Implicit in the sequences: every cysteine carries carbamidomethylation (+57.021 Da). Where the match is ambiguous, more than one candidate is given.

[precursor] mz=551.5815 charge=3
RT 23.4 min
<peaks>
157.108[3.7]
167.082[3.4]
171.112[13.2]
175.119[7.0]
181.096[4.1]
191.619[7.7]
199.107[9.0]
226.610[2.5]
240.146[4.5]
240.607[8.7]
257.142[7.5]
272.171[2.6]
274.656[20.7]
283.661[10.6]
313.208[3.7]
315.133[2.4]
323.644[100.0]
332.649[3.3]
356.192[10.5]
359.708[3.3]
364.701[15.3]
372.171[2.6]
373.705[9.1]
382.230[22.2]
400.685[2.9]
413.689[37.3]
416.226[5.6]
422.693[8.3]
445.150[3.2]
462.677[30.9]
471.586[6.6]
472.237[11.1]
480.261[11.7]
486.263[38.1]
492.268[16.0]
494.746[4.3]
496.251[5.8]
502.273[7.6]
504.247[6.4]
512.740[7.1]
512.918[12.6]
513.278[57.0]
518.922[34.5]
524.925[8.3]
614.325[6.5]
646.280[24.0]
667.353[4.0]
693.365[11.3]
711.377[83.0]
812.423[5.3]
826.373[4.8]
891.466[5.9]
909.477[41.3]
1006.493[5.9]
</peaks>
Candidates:
1) RRS(ph)PS(ph)PTPTPGPSR - almost certain, 99%
Molecular formula: C62H107N23O26P2; Mass error: -0.4 ppm; Explained intensity: 67%; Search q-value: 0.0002; Organism: Homo sapiens; Neutral mass: 1651.723 Da
Matched peaks: 175.12 -> y(1)+, 416.23 -> y(4)+, 513.28 -> y(5)+, 257.14 -> y(5)++, 614.33 -> y(6)+, 711.38 -> y(7)+, 356.19 -> y(7)++, 812.42 -> y(8)+, 909.48 -> y(9)+, 313.21 -> b(2)+, 157.11 -> b(2)++, 240.61 -> b(3)++, 496.25 -> y(5)-NH3+, 693.37 -> y(7)-H2O+, 891.47 -> y(9)-H2O+, 382.23 -> b(3)-H3PO4+, 191.62 -> b(3)-H3PO4++, 240.15 -> b(4)-H3PO4++, 646.28 -> b(5)-H3PO4+, 323.64 -> b(5)-H3PO4++, 372.17 -> b(6)-H3PO4++, 422.69 -> b(7)-H3PO4++, 462.68 -> b(7)-H2O++, 518.92 -> p-H3PO4+++, 171.11 -> internal PT-CO, 181.10 -> internal PT-H2O, 199.11 -> internal PT

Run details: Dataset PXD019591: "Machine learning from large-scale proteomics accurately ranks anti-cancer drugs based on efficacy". This sample is of Homo sapiens origin. Proteolytic enzyme: trypsin. Data acquired on Q Exactive Plus.